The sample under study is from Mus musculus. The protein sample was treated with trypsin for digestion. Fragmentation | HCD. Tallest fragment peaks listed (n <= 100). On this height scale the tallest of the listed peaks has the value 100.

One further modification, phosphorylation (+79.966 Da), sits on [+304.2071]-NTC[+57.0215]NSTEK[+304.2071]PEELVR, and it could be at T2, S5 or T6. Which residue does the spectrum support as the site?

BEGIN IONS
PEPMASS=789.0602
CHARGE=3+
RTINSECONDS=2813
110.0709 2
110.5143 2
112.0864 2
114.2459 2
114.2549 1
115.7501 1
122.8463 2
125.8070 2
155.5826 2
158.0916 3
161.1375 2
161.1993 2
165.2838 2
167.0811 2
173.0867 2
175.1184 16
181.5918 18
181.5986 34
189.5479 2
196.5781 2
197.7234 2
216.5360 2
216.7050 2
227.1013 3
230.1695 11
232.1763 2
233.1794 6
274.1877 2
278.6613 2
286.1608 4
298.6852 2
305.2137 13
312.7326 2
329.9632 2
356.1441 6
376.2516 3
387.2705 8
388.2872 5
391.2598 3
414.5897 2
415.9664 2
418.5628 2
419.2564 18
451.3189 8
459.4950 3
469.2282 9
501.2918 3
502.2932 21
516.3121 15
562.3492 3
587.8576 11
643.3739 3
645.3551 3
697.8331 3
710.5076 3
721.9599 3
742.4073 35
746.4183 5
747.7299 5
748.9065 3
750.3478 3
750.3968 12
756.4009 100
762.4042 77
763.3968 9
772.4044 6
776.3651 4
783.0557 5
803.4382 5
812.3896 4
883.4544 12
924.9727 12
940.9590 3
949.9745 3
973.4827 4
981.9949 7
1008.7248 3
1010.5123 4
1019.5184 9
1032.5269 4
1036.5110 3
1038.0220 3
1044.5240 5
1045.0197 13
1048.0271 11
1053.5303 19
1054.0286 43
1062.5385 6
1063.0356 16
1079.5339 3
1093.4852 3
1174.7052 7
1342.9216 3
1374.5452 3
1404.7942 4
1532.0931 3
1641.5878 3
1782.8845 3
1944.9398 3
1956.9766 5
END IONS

The ion evidence from y10²⁺ at 746.4183, y11²⁺ at 803.4382 and y12²⁺ at 883.4544 matches a modified T2 and not a modification on S5. Looking at y10²⁺ at 746.4183, y11²⁺ at 803.4382 and y12²⁺ at 883.4544, the match is with T2, not with T6. The modification sits at T2, so the peptide is [+304.2071]-NT[+79.9663]C[+57.0215]NSTEK[+304.2071]PEELVR.

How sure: very high
Ion assignments: immonium R-NH3 (112.09), y1-NH3 (158.09), y1 (175.12), y2 (274.19), tag ion (305.21), int(PEE) (356.14), y3 (387.27), a1 (391.26), b1 (419.26), int(PEEL) (469.23), b2-H3PO4 (502.29), y4 (516.31), y7²⁺ (587.86), y8-H2O²⁺ (643.37), y5 (645.36), y6 (742.41), y10²⁺ (746.42), precursor-H3PO4³⁺ (756.40), b8-H3PO4²⁺ (763.40), b4-H3PO4 (776.37), precursor-H2O³⁺ (783.06), y11²⁺ (803.44), b8²⁺ (812.39), y12²⁺ (883.45), y13-H3PO4²⁺ (924.97), b11-H3PO4²⁺ (940.96), b7-H3PO4 (1093.49), y7 (1174.71), y9 (1404.79)